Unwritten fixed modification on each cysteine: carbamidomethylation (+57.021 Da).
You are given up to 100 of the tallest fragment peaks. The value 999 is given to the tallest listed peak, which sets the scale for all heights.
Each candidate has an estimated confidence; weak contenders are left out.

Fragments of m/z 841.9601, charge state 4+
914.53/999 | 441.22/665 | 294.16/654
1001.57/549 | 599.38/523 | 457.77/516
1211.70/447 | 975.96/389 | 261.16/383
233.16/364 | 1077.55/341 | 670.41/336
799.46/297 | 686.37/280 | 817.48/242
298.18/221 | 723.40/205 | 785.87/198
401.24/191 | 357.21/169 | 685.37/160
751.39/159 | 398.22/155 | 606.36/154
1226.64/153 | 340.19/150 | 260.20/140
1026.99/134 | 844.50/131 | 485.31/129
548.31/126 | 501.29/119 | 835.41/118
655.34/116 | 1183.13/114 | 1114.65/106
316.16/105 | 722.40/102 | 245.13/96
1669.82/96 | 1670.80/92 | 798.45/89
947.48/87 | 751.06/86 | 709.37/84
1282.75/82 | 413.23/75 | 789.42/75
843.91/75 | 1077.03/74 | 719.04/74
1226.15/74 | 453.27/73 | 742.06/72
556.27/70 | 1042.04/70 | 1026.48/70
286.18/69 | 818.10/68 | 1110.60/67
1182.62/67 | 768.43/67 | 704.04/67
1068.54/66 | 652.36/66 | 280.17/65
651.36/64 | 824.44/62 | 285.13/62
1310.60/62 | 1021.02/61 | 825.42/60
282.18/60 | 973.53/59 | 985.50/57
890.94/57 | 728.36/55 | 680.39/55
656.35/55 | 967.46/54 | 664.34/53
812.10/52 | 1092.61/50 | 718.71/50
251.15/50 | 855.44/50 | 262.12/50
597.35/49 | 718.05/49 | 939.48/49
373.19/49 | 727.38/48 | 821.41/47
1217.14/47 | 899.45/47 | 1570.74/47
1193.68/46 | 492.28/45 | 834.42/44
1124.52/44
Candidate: LFIGGLKDEHSEEDVKTALAPLSPFAPLEIK
ID confidence: confident
Runners-up: none in contention
Mods: none; Chemical formula: C155H246N36O47; Calculated mass: 3363.7966 Da; Error: +4.4 ppm; Bonds covered: 20 of 30; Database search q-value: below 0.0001; Precursor neutral mass: 3363.811 Da
Fragment assignments:
m/z 233.16: a2
m/z 245.13: internal PF
m/z 260.20: y2
m/z 261.16: b2
m/z 280.17: internal PLS-18
m/z 282.18: internal LAP
m/z 286.18: internal TAL
m/z 298.18: internal PLS
m/z 316.16: internal PFA
m/z 340.19: internal PLE
m/z 357.21: internal LKD
m/z 453.27: internal PLEI
m/z 457.77: y8^2+
m/z 492.28: y9-18^2+
m/z 501.29: y9^2+
m/z 597.35: y11-18^2+
m/z 599.38: y5
m/z 606.36: y11^2+
m/z 670.41: y6
m/z 680.39: y19^3+
m/z 718.71: b20^3+
m/z 719.04: b20^3+ M+1
m/z 723.40: y20^3+
m/z 728.36: b13^2+
m/z 751.06: b21^3+
m/z 751.39: b21^3+ M+1
m/z 785.87: b14^2+
m/z 817.48: y7
m/z 835.41: b15^2+
m/z 844.50: b8
m/z 890.94: b16-17^2+
m/z 899.45: b16^2+
m/z 914.53: y8
m/z 973.53: b9
m/z 985.50: b18^2+
m/z 1001.57: y9
m/z 1042.04: b19^2+
m/z 1068.54: b20-18^2+
m/z 1077.55: b20^2+
m/z 1110.60: b10
m/z 1114.65: y10
m/z 1182.62: b22^2+
m/z 1193.68: y11-18
m/z 1211.70: y11
m/z 1217.14: b23-18^2+
m/z 1226.15: b23^2+
m/z 1282.75: y12
m/z 1570.74: b14
m/z 1669.82: b15

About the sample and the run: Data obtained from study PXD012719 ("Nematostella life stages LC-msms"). Sample organism: Nematostella vectensis. Protease used: trypsin. Fragmentation: HCD; instrument: Q Exactive.